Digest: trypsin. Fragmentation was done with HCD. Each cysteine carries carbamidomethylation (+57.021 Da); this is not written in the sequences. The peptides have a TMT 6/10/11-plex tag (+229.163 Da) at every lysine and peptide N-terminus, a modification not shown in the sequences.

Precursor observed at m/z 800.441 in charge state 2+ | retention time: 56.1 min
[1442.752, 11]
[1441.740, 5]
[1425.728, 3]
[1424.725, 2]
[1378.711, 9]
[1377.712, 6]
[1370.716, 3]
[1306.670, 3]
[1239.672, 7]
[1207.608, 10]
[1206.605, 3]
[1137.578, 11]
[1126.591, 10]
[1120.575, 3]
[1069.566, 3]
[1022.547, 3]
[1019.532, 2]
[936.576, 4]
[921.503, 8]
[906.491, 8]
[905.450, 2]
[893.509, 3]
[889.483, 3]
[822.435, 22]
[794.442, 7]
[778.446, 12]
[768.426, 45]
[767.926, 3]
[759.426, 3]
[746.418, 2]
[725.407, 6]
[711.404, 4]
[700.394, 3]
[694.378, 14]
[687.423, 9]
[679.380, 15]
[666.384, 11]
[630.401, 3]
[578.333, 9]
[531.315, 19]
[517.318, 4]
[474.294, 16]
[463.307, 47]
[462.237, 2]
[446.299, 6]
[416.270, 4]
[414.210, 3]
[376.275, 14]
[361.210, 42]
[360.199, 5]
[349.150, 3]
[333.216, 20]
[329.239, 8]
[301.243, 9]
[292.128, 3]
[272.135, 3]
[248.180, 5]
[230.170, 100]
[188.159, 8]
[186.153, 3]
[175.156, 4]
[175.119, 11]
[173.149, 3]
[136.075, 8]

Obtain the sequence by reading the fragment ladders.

Precursor (2+) at m/z 800.441: neutral mass 1598.867 Da.

y ladder, starting at 19.018 for water plus a proton, read from the C-terminus:
y1 376.275: +357.257 = K(+229.16)
y2 463.307: +87.032 = S
y3 578.333: +115.026 = D
y4 679.380: +101.047 = T
y5 778.446: +99.066 = V
y7 1069.566: +291.120 = a gap, perhaps Q + Y
y8 1126.591: +57.025 = G
y9 1239.672: +113.081 = L/I
Remaining mass between the last y ion and MH+: 360.20 = M with the terminal +229.16

The b series goes from the N-terminus, and its starting value is a proton (1.007):
b1 361.210: +360.203 = M with the terminal +229.16
b2 474.294: +113.084 = L/I
b3 531.315: +57.021 = G
b4 694.378: +163.063 = Y
b5 822.435: +128.057 = Q
b6 921.503: +99.068 = V
b7 1022.547: +101.044 = T
b8 1137.578: +115.031 = D
MH+ - H2O - last b ion: 444.29 = a gap, perhaps K(+229.16) + S

The spectrum matches MLGYQVTDSK, whose calculated mass is 1598.874 Da. The ladders do not distinguish L from I.

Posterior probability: 99%
Annotation: 136.075 -> Imm-Y, 230.170 -> tag ion, 292.128 -> internal-YQ, 333.216 -> a1+, 349.150 -> internal-GYQ, 361.210 -> b1+, 376.275 -> y1+, 446.299 -> a2+, 462.237 -> internal-LGYQ, 463.307 -> y2+, 474.294 -> b2+, 531.315 -> b3+, 578.333 -> y3+, 666.384 -> a4+, 679.380 -> y4+, 694.378 -> b4+, 778.446 -> y5+, 794.442 -> a5+, 822.435 -> b5+, 889.483 -> y6-NH3+, 893.509 -> a6+, 921.503 -> b6+, 1022.547 -> b7+, 1069.566 -> y7+, 1126.591 -> y8+, 1137.578 -> b8+, 1206.605 -> b9-H2O+, 1239.672 -> y9+
Apparently also in the isolation window: VSTLGLYM(ox)EANR, charge 2, m/z 799.93; its peaks: 175.119 -> y1+, 360.199 -> y3+, 416.270 -> b2+, 517.318 -> b3+, 630.401 -> b4+, 687.423 -> b5+, 1424.725 -> b11+